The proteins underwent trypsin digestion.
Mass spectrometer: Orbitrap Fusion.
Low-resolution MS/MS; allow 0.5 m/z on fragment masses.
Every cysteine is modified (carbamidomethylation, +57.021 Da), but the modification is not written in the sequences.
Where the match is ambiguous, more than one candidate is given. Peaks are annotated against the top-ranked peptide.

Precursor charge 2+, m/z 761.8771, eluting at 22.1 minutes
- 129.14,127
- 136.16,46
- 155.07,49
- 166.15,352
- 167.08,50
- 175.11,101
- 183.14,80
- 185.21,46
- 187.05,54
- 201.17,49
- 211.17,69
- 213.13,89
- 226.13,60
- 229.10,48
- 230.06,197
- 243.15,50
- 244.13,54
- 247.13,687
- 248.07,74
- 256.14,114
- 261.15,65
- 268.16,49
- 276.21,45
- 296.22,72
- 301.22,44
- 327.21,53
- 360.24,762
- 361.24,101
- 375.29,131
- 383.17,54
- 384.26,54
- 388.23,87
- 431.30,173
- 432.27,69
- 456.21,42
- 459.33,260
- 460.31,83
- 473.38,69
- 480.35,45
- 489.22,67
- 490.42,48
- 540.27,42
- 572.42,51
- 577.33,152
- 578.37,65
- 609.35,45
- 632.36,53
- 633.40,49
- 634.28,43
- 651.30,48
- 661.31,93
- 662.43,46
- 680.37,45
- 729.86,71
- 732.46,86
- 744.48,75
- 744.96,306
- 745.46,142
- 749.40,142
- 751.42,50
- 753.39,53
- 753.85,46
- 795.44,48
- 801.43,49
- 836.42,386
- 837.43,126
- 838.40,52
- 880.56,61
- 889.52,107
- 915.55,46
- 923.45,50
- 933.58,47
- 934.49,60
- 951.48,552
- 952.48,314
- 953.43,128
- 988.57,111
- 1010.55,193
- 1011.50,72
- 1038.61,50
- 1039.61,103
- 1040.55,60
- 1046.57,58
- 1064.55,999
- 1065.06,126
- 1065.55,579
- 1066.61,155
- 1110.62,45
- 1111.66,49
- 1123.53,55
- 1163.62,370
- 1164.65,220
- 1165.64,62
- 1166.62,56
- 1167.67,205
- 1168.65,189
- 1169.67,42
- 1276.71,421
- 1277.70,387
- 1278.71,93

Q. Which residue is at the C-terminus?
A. Arginine, symbol R.

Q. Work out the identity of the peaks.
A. 175.11 is y1 +R | 276.21 is y2 +T | 375.29 is y3 +V | 577.33 is y5 +SD | 749.40 is y7 +GD | 836.42 is y8 +S | 951.48 is y9 +D | 1064.55 is y10 +L | 1163.62 is y11 +V | 1276.71 is y12 +L | 247.13 is b2 +VM[+15.9949] | 360.24 is b3 +L | 459.33 is b4 +V | 572.42 is b5 +L | 473.38 is y4-NH3 | 732.46 is y7-NH3 | 934.49 is y9-NH3 | 1046.57 is y10-H2O | 229.10 is b2-H2O | 431.30 is a4 | 361.24 is b3 13C | 460.31 is b4 13C | 578.37 is y5 13C | 837.43 is y8 13C | 952.48 is y9 13C | 1164.65 is y11 13C | 1277.70 is y12 13C

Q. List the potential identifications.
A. VM[+15.9949]LVLDSGDSDVTR (99%)